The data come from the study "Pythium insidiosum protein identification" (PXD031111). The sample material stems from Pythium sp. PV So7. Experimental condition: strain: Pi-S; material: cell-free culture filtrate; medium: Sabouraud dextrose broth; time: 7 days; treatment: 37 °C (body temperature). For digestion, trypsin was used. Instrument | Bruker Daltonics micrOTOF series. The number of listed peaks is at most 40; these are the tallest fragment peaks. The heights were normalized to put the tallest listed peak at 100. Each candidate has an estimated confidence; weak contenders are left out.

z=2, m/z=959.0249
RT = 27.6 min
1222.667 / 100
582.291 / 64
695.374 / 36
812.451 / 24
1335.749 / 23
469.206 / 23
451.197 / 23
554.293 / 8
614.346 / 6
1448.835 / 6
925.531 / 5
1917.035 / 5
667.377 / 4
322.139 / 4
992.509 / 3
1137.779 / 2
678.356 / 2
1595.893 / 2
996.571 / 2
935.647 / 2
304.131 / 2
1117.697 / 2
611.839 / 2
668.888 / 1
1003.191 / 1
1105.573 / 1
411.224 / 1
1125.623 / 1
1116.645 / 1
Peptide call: no peptide assigned
Precursor neutral mass: 1916.035 Da